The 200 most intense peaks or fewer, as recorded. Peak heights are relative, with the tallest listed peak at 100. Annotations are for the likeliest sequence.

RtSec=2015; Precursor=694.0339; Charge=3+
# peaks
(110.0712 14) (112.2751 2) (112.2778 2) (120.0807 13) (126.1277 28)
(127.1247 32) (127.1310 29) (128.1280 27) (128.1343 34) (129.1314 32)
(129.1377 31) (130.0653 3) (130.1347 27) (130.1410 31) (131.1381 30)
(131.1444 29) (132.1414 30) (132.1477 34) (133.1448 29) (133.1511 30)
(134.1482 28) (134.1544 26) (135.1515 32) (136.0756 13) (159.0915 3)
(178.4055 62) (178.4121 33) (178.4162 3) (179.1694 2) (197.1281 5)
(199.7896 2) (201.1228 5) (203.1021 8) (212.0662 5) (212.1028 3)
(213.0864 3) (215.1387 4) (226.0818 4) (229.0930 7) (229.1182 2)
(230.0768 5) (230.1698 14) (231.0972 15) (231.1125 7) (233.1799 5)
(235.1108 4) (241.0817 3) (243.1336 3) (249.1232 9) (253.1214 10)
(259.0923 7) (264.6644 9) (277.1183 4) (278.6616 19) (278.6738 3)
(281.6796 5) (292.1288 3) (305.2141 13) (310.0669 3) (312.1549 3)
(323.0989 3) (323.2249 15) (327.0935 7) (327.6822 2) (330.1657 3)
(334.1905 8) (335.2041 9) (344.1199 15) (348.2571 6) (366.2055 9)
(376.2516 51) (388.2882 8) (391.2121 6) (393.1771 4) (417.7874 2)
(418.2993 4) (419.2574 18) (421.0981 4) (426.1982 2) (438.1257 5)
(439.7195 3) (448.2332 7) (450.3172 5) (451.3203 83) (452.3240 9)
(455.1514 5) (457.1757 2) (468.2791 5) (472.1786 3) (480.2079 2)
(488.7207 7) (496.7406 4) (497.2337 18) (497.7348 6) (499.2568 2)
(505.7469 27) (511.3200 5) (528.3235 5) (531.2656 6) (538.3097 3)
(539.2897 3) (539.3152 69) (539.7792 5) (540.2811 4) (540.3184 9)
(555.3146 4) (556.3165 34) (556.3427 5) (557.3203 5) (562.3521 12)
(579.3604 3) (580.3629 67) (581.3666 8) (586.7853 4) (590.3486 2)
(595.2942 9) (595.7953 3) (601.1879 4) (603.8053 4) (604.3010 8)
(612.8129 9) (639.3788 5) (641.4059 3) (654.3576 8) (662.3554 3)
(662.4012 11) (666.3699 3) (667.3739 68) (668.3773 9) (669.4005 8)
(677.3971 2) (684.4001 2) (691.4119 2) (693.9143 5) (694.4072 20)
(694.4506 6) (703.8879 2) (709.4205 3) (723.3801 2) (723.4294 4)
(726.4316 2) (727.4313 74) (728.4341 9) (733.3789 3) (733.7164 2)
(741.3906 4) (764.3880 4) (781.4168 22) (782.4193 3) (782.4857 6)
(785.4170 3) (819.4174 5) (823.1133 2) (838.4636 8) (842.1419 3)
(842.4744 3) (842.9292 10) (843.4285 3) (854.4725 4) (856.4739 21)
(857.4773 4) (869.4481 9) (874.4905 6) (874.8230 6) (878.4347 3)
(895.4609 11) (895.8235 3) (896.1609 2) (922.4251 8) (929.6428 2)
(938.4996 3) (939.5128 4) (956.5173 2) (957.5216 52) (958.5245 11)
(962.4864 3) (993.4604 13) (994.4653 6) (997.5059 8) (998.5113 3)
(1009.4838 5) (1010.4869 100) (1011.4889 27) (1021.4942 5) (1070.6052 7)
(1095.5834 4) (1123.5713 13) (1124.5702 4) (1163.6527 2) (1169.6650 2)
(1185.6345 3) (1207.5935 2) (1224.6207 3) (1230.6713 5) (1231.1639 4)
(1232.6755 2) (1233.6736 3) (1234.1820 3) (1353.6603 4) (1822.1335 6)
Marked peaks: immonium F (120.08); reporter ion (126.13); reporter ion (127.12); reporter ion (127.13); reporter ion (128.13); reporter ion (128.13); reporter ion (129.13); reporter ion (129.14); reporter ion (130.13); reporter ion (130.14); reporter ion (131.14); reporter ion (131.14); reporter ion (132.14); reporter ion (132.15); reporter ion (133.14); reporter ion (133.15); reporter ion (134.15); reporter ion (134.15); reporter ion (135.15); immonium Y (136.08); internal IT-H2O (197.13); internal DI-CO (201.12); internal TE-CO (203.10); internal TE-H2O (213.09); internal IT (215.14); internal NN (229.09); internal DI (229.12); internal ND (230.08); internal TE (231.10); internal EF-CO (249.12); internal EF (277.12); y2-H2O^2+ (281.68); internal YQ (292.13); cleaved tag (305.21); internal DIT-H2O (312.15); internal DIT (330.17); internal NND (344.12); a1 (348.26); b1 (376.25); y1 (451.32); y1 isotope (452.32); internal QNND (472.18); a2 (511.32); b2 (539.32); b2 isotope (540.32); y2-H2O (562.35); y2 (580.36); y2 isotope (581.37); a3 (639.38); b3 (667.37); b3 isotope (668.38); y3-H2O (709.42); y3 (727.43); y3 isotope (728.43); b4-NH3 (764.39); b4 (781.42); b4 isotope (782.42); y4-H2O (838.46); y4 (856.47); y4 isotope (857.48); b5-NH3 (878.43); b5 (895.46); y5-H2O (939.51); y5 (957.52); y5 isotope (958.52); b6-NH3 (993.46); b6-NH3 isotope (994.47); b6 (1010.49); b6 isotope (1011.49); y6 (1070.61); a7 (1095.58); b7 (1123.57); b7 isotope (1124.57); y7 (1185.63); b8-NH3 (1207.59); b8 (1224.62); b9 (1353.66)
Sequence: (tmtpro)-AYQNNDITEFEK(tmtpro) (0.99)
Molecular formula: C80[13C]14H144N18[15N]4O30
Calculated monoisotopic mass: 2079.0770 Da
Matched intensity: 66%
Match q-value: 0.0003
Protein: COP9 signalosome complex subunit 2 (COPS2, P61201)
Location: 317-328
Organism: Homo sapiens
Precursor neutral mass: 2079.080 Da
Cleavage: one end was not made by the enzyme

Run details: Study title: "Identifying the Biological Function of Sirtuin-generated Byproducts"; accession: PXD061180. In terms of species, the sample is from Homo sapiens. The sample: strain: HCT116; material: cell lysate; extract: soluble fraction after 48-58 °C heat gradient; multiplexed treatments: water control, O-acetyl-ADP-ribose, ADP-ribose, nicotinamide, NAD, AMP (1 mM each). Proteolysis: trypsin. Setup: Orbitrap Fusion Lumos, HCD.